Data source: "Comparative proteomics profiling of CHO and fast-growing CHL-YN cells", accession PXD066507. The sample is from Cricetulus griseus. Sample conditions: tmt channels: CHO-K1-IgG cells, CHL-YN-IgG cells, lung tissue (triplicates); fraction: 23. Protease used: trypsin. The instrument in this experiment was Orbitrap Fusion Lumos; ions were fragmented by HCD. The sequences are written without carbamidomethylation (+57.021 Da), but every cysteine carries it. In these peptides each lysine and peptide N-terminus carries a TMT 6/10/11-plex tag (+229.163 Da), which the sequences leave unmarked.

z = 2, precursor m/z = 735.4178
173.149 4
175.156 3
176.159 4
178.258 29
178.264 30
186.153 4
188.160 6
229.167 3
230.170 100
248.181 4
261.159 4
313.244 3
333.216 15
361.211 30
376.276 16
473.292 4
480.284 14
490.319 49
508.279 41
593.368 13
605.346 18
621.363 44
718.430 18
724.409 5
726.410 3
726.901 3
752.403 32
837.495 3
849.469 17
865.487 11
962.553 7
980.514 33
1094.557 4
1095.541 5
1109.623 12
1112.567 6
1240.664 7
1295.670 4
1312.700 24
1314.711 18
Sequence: MFLMLDNK
Chance of being right: 0.99
Formula: C61[13C]8H114N12[15N]2O16S2 | Precursor mass error: +1.5 ppm | Share of listed intensity explained: 76% | Backbone bonds with an ion: 7 of 7 | Organism: Cricetulus griseus | Stretches of unproven order: none
Assignments:
376.276 y(1)
490.319 y(2)
605.346 y(3)
718.430 y(4)
849.469 y(5)
962.553 y(6)
1109.623 y(7)
361.211 b(1)
508.279 b(2)
621.363 b(3)
752.403 b(4)
865.487 b(5)
980.514 b(6)
1094.557 b(7)
473.292 y(2)-NH3
333.216 a(1)
480.284 a(2)
593.368 a(3)
724.409 a(4)
837.495 a(5)
726.410 prec-H2O++
726.901 prec-NH3++
261.159 internal-FL
230.170 whole tag